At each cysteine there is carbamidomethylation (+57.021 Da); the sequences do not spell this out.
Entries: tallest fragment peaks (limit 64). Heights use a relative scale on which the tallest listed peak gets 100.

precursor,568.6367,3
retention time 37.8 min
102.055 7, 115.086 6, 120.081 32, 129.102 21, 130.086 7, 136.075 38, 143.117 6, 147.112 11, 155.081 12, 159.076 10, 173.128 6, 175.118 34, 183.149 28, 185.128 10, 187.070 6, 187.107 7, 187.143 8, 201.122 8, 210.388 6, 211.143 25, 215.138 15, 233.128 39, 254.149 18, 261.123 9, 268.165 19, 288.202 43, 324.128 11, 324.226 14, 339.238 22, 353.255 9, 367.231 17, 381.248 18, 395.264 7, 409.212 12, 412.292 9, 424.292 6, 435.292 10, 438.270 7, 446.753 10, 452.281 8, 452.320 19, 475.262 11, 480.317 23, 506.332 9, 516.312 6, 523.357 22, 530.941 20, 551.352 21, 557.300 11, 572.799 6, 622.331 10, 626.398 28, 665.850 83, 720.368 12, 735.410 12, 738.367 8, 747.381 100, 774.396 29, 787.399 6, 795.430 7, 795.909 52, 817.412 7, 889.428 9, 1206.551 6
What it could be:
- LPYSVVRN(deam)EQ(deam)VEIR - secure, 99%
Molecular formula: C75H122N20O25 | Backbone bonds with an ion: 10 of 13 | Measured neutral mass: 1702.888 Da
What each peak is: immonium E at 102.055, immonium Y at 136.075, y1 at 175.118, a2 at 183.149, int SV at 187.107, b2 at 211.143, int PY-CO at 233.128, int PY at 261.123, y2 at 288.202, y4 at 516.312, y13+++ at 530.941, y9++ at 572.799, y10++ at 622.331, y11++ at 665.850, y12++ at 747.381, y6 at 774.396, y13-NH3++ at 787.399, y13++ at 795.909, y7 at 889.428

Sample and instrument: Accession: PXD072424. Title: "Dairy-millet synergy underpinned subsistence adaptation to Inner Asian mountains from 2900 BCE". Organism: Homo sapiens. Experimental condition: material: dental calculus; extract: EDTA demineralization, FASP tryptic digest. The proteins underwent trypsin digestion. Instrument | Q Exactive HF.